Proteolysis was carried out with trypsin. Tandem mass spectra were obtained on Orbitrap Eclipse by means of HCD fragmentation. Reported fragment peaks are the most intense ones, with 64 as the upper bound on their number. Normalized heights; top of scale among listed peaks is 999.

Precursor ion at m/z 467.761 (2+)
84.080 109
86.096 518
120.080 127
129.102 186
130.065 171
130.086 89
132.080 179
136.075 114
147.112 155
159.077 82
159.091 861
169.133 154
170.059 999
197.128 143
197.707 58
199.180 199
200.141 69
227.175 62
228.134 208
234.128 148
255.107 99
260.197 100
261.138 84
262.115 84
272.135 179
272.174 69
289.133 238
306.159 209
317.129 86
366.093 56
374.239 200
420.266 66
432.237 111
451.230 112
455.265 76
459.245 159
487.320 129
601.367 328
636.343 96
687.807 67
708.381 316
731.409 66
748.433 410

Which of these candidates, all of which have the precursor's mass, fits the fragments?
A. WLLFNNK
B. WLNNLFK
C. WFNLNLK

Candidate C, WFNLNLK. Matched b and y ions by option: 2 for A, 2 for B and 6 for C.

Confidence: almost certain
Annotation: 147.112 y1 | 260.197 y2 | 374.239 y3 | 487.320 y4 | 601.367 y5 | 748.433 y6 | 129.102 y1-H2O | 130.086 y1-NH3 | 731.409 y6-NH3 | 306.159 a2 | 459.245 parent-NH3++ | 200.141 internal-NL-CO | 228.134 internal-NL | 84.080 imm K-NH3 | 86.096 imm L/I | 120.080 imm F | 159.091 imm W